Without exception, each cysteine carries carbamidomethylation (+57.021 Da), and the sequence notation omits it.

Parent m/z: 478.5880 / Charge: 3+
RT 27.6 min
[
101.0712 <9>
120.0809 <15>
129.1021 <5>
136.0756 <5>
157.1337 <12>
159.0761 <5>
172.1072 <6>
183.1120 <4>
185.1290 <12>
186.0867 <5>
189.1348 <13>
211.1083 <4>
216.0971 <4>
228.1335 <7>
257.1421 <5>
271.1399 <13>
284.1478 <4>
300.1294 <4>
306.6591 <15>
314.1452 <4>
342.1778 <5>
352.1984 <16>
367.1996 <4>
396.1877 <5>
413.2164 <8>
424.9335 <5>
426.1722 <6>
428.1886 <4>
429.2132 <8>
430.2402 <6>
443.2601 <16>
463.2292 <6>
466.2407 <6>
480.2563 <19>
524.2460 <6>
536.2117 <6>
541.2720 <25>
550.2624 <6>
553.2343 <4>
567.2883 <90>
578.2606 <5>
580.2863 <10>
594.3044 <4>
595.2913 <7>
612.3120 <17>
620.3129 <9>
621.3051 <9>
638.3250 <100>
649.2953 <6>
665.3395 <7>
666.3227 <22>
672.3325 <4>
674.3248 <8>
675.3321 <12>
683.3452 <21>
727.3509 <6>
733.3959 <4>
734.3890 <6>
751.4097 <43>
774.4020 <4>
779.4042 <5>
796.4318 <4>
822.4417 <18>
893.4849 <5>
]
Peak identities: y1 +R[Methyl] at 189.13, y2 +Y at 352.20, y3 +Q at 480.26, y4 +S at 567.29, y4++ at 284.15, y5 +A at 638.33, y6 +L at 751.41, y7 +A at 822.44, y8 +A at 893.48, b2 +LN at 228.13, b4 +GQ at 413.22, b5 +Q at 541.27, b6 +A at 612.31, b7 +A at 683.35, b8 +L at 796.43, y1-NH3 at 172.11, y3-NH3 at 463.23, y4-NH3 at 550.26, y5-H2O at 620.31, y5-NH3 at 621.31, y6-H2O at 733.40, y6-NH3 at 734.39, y6-H2O++ at 367.20, b2-NH3 at 211.11, b4-NH3 at 396.19, b5-NH3 at 524.25, b6-H2O at 594.30, b7-H2O at 665.34, b7-NH3 at 666.32, b8-NH3 at 779.40, int(AL-CO) at 157.13, int(AS) at 159.08, int(AL) at 185.13, int(GQ) at 186.09, int(SQ) at 216.10, int(QAA) at 271.14, int(NGQ) at 300.13, int(GQQ) at 314.15, int(NGQQ) at 428.19, imm Q at 101.07, imm Y at 136.08
Possible sequences:
1. LNGQQAALASQYR[Methyl] (confident, 99%)
Calculated monoisotopic mass: 1432.7423 Da
Cleavages seen: 10 of 12
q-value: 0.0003
Protein's organism: Homo sapiens
Observed mass: 1432.742 Da

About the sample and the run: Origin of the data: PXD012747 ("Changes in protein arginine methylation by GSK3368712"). organism=Homo sapiens. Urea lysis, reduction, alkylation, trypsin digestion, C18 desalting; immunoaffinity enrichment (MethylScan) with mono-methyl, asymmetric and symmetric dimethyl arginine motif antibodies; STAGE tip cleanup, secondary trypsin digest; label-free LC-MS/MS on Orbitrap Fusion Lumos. Digestion enzyme: trypsin. Method used for fragmentation: HCD.